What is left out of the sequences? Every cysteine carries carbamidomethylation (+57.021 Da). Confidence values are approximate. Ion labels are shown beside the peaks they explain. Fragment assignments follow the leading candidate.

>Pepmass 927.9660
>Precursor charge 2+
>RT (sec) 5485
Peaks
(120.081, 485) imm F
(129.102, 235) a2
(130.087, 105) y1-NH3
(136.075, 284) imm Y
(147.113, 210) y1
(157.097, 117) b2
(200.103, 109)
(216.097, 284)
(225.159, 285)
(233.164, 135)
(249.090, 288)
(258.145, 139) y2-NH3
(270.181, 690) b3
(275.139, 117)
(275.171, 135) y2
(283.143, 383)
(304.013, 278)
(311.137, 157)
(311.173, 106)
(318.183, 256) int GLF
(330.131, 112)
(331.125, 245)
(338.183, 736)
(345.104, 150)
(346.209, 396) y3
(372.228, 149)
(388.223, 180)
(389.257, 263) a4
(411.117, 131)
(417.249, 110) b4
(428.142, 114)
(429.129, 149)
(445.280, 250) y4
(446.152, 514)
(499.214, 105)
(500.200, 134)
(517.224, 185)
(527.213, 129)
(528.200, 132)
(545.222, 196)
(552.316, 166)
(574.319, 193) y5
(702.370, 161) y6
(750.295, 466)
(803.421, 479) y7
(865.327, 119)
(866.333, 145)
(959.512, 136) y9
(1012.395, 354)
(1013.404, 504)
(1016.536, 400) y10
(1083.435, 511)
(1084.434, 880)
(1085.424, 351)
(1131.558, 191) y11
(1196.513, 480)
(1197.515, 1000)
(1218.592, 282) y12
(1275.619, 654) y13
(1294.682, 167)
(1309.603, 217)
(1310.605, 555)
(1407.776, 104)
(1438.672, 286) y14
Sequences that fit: {"VGLFYGSDGGVTQEVAQK": 0.99}
Modifications: none
Source protein: Flavodoxin (fldA, A0AAI8MQU1)
Protein positions: 4-21
Species: Helicobacter cinaedi
Residues the ladder does not order: V1-G2, G10-V11
Looks chimeric with: TNDDVILAFDCHDYR (2+, m/z 927.41): b2 216.097, b3 331.125, y2 338.183, b4 446.152, b5 545.222, y5 750.295, y6 865.327, y7 1012.395, y8 1083.435, y9 1196.513, y10 1309.603

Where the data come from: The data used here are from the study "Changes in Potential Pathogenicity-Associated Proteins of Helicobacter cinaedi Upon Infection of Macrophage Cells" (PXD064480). Sampled organism(s): Helicobacter cinaedi CCUG 18818 = ATCC BAA-847. The sample: strain: ATCC BAA-847. Protease: trypsin. The mass spectrometer used for acquisition was Q Exactive HF.